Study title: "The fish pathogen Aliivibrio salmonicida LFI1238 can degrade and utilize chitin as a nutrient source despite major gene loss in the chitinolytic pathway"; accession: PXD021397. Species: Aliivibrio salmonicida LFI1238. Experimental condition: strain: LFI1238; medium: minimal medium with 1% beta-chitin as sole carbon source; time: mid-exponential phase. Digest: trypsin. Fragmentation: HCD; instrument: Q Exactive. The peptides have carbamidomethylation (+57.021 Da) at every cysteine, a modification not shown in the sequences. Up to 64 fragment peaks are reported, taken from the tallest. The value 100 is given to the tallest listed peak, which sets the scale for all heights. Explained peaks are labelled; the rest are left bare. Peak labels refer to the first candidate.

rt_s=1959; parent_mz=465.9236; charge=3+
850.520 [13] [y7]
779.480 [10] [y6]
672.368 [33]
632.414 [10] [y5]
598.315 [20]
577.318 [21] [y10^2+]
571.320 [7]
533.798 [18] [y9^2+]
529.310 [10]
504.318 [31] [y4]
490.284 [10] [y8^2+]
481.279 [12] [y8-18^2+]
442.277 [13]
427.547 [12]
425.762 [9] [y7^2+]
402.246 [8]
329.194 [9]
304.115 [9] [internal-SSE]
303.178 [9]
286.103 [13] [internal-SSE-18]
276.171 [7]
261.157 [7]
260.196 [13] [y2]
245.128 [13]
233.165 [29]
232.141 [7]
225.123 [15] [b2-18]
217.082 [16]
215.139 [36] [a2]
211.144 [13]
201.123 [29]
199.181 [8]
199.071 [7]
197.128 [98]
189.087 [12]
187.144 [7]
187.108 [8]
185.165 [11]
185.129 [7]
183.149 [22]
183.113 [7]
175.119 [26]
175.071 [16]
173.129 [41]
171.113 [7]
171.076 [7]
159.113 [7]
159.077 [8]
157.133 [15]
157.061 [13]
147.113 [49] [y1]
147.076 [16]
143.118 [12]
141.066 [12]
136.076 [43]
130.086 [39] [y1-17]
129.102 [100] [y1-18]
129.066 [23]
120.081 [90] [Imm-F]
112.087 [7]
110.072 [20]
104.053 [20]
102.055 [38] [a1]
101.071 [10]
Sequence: ELSSEAFKPFLK
P(correct): 0.99
Competing matches: none
Chemical formula: C66H102N14O19 | Explained intensity: 42% | Cleavages seen: 9 of 11 | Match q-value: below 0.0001 | Protein: FAD:protein FMN transferase (VSAL_I0955, B6EIC9) | Protein positions: 334-345 | Organism: Aliivibrio salmonicida | Observed mass: 1394.749 Da